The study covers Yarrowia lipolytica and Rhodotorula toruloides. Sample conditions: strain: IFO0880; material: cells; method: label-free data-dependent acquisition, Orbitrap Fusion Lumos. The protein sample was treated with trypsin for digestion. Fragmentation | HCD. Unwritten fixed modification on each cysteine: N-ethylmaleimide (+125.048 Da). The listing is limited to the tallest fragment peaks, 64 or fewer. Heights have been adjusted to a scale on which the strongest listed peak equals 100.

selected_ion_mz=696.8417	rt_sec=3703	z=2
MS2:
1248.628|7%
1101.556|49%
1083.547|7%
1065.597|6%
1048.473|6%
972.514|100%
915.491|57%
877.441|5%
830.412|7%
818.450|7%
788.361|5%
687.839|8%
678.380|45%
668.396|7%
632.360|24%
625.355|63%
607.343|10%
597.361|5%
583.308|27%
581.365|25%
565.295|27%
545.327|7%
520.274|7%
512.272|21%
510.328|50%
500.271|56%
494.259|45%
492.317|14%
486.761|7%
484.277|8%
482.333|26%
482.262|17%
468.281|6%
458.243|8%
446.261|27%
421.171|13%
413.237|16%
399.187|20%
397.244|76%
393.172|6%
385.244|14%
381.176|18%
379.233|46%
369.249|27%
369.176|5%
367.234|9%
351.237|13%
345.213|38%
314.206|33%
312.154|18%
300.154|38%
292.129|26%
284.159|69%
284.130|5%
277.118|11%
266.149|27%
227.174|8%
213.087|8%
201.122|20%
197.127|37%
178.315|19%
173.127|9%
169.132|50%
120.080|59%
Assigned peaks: 345.213 y_3 +PTK, 446.261 y_4 +T, 545.327 y_5 +V, 632.360 y_6 +S, 915.491 y_8 +PW, 972.514 y_9 +G, 486.761 y_9++, 1101.556 y_10 +E, 1248.628 y_11 +F, 292.129 b_3 +SGF, 421.171 b_4 +E, 1048.473 b_10, 1083.547 y_10-H2O, 687.839 precursor-H2O++, 300.154 internal-TPT, 120.080 imm(F)
Suggested sequence: SGFEGPWSVTPTK [99%]
PTMs: none
Molecular formula: C64H93N15O20
Precursor error: -2.4 ppm
Share of listed intensity explained: 31%
Cleavages seen: 8 of 12
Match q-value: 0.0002
Order taken from the database: S1-G2, P6-W7, P11-K13